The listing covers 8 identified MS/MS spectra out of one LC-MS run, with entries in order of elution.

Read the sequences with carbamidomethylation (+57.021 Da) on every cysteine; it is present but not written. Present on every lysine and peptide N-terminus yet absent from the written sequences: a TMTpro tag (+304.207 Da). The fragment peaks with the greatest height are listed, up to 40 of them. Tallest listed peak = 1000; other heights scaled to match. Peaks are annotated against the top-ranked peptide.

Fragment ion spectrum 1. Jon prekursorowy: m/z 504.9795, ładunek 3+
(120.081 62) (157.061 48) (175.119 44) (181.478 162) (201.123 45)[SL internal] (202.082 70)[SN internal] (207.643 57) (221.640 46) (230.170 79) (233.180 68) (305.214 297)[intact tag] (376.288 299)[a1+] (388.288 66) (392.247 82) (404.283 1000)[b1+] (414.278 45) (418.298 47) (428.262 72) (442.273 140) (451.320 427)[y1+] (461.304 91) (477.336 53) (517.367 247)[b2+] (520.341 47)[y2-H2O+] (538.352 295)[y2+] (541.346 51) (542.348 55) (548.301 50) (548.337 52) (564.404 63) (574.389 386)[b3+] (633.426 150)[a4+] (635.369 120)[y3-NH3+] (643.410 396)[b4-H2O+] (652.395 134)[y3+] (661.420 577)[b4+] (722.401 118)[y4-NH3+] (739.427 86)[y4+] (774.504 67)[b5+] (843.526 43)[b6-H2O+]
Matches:
#1 VIGSLSNSK | 99%
Precursor mass error: -0.1 ppm | Precursor neutral mass: 1511.917 Da | Order taken from the database: none

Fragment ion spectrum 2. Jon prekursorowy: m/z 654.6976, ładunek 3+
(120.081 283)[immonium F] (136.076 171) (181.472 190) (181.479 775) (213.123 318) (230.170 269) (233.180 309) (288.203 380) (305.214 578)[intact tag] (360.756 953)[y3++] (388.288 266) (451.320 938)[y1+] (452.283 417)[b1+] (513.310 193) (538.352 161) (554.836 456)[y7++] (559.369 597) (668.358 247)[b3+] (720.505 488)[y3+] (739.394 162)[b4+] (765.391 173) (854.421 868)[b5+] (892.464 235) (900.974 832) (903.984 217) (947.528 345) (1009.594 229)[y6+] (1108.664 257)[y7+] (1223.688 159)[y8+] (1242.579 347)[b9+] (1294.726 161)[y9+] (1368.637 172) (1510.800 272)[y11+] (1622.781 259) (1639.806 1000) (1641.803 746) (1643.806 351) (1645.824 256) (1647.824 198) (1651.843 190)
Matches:
#1 FSEADVSSDLRK | 99%
Precursor mass error: -0.3 ppm | Precursor neutral mass: 1961.071 Da | Order taken from the database: S2-E3, S7-D9, L10-R11

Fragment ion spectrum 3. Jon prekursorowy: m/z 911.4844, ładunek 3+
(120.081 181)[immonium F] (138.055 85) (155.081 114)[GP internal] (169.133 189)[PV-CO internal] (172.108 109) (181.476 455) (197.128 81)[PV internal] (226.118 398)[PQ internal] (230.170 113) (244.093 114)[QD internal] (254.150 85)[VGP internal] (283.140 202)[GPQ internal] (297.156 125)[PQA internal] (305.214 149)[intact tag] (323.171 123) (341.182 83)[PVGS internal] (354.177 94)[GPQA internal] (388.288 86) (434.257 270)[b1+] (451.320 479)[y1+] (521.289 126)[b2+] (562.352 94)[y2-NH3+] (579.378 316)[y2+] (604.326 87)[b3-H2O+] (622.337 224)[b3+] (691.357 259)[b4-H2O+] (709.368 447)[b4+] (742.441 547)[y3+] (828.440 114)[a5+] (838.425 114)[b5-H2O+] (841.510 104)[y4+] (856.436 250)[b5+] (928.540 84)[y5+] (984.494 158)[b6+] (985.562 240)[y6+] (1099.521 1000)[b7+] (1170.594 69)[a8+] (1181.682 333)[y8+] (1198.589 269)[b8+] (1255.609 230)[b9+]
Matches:
#1 ESTSFQDVGPQAPVGSVYQK | 99%
Precursor mass error: -0.0 ppm | Precursor neutral mass: 2731.431 Da | Order taken from the database: P10-A12, P13-V14

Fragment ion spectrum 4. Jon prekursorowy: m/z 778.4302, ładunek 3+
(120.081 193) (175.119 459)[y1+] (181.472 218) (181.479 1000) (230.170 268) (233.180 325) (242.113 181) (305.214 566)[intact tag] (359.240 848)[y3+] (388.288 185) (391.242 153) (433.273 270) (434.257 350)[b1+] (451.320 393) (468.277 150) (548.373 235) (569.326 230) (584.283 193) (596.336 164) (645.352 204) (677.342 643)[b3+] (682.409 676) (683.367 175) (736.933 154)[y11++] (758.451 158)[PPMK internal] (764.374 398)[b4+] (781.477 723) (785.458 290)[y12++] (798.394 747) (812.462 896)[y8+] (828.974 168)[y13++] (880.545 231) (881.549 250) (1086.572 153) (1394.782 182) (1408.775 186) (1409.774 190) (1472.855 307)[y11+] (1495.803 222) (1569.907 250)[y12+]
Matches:
#1 EQDSPPMKPGALDAIR | 90%
Precursor mass error: -0.8 ppm | Precursor neutral mass: 2332.269 Da | Order taken from the database: Q2-D3, P6-K8, P9-D13, A14-I15

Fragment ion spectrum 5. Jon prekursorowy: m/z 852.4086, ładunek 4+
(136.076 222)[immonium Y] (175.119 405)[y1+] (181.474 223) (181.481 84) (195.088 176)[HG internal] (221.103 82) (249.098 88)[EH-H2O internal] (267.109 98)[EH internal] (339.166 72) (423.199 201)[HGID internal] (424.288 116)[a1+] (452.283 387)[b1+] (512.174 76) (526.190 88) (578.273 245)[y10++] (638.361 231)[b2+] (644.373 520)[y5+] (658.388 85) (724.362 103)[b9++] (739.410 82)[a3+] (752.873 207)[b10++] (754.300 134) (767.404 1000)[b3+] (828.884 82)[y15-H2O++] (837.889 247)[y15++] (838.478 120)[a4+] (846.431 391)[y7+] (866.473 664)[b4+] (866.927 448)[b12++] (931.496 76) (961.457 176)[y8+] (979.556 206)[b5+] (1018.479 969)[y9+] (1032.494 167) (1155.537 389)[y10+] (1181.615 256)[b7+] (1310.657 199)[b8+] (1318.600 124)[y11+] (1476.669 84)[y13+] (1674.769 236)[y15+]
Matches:
#1 FWEVISDEHGIDPTGTYHGDSDLQLDR | 99%
Precursor mass error: -0.6 ppm | Precursor neutral mass: 3405.605 Da | Order taken from the database: S6-D7, I11-D12, P13-T14, G15-T16, S21-D22, L23-D26

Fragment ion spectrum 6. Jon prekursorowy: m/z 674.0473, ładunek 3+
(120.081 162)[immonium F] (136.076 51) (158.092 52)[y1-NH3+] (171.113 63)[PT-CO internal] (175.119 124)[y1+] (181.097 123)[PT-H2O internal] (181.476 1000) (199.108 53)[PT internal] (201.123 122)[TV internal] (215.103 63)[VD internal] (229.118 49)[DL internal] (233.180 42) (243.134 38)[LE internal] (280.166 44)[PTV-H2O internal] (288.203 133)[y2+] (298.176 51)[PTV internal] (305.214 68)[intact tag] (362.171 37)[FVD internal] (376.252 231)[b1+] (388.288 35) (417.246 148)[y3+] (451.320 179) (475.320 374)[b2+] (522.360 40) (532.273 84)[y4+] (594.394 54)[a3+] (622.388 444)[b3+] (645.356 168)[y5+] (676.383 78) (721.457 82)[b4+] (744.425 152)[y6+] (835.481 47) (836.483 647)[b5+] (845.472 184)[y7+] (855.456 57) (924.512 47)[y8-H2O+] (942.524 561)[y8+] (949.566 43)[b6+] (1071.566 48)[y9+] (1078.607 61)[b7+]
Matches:
#1 AVFVDLEPTVIDEIR | 99%
Precursor mass error: -0.6 ppm | Precursor neutral mass: 2019.120 Da | Order taken from the database: none

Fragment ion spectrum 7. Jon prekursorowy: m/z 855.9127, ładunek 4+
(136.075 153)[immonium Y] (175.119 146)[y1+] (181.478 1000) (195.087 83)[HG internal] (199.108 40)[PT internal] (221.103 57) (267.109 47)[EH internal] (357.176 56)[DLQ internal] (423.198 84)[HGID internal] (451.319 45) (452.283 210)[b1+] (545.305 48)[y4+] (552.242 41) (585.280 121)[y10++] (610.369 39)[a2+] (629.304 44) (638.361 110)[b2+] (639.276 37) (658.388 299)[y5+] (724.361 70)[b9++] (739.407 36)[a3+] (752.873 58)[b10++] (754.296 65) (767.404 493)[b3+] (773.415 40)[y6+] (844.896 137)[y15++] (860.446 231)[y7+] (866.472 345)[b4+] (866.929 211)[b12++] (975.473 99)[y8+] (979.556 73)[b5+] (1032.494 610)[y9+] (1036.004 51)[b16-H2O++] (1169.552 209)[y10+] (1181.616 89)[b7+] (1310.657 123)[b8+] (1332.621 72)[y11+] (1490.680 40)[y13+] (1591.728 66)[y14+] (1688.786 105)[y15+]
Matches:
#1 FWEVISDEHGIDPTGTYHGDSDLQLER | 99%
Precursor mass error: -0.4 ppm | Precursor neutral mass: 3419.622 Da | Order taken from the database: S6-D7, I11-D12, G15-T16, Q24-E26

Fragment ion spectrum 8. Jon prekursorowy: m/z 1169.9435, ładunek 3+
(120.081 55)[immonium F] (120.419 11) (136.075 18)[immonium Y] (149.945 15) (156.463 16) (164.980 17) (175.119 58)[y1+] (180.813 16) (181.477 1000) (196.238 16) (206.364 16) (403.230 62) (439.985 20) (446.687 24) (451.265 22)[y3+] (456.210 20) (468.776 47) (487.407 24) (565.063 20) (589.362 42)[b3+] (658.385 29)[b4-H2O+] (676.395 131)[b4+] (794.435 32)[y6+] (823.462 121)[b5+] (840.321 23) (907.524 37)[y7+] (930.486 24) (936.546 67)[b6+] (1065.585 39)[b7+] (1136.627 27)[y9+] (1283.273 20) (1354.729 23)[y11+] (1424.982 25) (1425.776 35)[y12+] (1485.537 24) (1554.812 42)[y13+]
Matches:
#1 NGLSFIETSALDSTNVEAAFQTILTEIYR | 90%
Precursor mass error: -0.5 ppm | Precursor neutral mass: 3506.809 Da | Order taken from the database: N1-L3, T8-V16, A19-F20, Q21-T22, L24-E26, I27-Y28

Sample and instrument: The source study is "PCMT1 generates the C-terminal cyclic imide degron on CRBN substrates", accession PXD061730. Organisms in this study: Homo sapiens and Mus musculus. Conditions of this sample: run type: fraction series; material: hippocampus; tmt channels: wild type and Crbn knockout mice (4 each); fraction: 4. The peptides result from digestion with trypsin. The measurements used Orbitrap Eclipse as the mass spectrometer and HCD for fragmentation.